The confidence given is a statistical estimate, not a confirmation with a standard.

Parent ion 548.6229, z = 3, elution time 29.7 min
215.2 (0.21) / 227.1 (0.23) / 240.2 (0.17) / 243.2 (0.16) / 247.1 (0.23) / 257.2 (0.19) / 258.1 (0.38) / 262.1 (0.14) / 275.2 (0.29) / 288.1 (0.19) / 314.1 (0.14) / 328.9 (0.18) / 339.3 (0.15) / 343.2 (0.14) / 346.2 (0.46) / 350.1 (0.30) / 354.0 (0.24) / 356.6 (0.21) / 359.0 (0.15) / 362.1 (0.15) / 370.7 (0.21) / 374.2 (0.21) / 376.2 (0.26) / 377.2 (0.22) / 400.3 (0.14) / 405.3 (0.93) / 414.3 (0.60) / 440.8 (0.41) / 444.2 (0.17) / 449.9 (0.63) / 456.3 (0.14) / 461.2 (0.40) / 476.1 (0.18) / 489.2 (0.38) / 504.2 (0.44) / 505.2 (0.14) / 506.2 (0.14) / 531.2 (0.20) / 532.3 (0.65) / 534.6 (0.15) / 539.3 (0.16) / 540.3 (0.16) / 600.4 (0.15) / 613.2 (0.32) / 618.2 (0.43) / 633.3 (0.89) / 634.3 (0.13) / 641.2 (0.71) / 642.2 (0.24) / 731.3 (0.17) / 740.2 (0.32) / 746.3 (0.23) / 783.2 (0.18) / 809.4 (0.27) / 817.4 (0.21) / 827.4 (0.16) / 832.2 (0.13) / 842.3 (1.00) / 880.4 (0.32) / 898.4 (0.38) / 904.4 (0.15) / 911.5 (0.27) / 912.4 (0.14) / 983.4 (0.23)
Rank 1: VN(-17.03)GIHHVSALTADAQK - 0.70
Identified fragments: y2-H2O = 257.2, y2-NH3 = 258.1, y2 = 275.2, y3 = 346.2, b4-NH3 = 350.1, b7 2+ = 370.7, b8-H2O 2+ = 405.3, b8 2+ = 414.3, b9-H2O 2+ = 440.8, b9 2+ = 449.9, y4 = 461.2, b5 = 504.2, b5 isotope = 505.2, b10 2+ = 506.2, y5 = 532.3, y6 = 633.3, y6 isotope = 634.3, y7 = 746.3, b8-H2O = 809.4, y8 = 817.4, b8 = 827.4, b9 = 898.4, y9 = 904.4

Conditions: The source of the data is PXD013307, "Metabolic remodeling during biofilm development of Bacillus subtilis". Origin (species): Bacillus subtilis subsp. subtilis NCIB 3610 = ATCC 6051 = DSM 10. Protease: trypsin. Fragmentation used: HCD. The fragment scans are low resolution (about ±0.5 m/z).